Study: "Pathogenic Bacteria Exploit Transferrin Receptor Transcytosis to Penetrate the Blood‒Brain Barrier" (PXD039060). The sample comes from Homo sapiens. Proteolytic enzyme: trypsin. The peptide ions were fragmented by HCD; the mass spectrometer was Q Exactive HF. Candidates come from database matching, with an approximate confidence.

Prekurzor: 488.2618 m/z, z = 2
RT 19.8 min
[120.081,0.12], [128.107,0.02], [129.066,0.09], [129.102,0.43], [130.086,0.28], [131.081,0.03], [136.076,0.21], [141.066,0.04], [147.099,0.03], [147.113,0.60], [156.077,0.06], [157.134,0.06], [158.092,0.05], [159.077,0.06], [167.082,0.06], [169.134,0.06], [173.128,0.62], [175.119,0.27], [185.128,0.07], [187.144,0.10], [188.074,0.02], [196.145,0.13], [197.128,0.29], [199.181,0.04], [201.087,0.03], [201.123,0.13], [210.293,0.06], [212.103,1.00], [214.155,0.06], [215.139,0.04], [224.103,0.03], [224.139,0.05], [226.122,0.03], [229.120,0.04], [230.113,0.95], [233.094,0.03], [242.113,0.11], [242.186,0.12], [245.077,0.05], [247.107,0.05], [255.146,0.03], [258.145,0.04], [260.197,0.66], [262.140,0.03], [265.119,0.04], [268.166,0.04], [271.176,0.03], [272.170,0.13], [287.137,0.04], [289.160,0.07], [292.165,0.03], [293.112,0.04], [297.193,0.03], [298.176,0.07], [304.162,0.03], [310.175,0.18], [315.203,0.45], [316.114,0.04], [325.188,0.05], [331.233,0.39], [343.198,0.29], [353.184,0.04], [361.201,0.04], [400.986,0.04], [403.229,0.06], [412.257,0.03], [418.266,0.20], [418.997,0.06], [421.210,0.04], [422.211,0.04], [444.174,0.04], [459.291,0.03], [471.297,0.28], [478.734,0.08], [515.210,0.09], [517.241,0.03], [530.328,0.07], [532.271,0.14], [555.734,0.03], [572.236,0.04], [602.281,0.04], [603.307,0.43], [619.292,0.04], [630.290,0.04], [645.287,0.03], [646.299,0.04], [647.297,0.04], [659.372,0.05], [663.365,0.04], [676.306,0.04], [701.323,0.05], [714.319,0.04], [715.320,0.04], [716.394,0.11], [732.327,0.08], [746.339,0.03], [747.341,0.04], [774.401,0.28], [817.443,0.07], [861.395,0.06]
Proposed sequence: KLSDEDIR
ID confidence: 90%
PTMs: none; Calculated monoisotopic mass: 974.5033 Da; Precursor mass error: +5.9 ppm; Share of listed intensity explained: 6%; Cleavages seen: 5 of 7
Identified fragments: 175.12 (y(1)), 532.27 (y(4)), 242.19 (b(2)), 403.23 (y(3)), 158.09 (y(1)-NH3), 647.30 (y(5)), 271.18 (y(2)-NH3)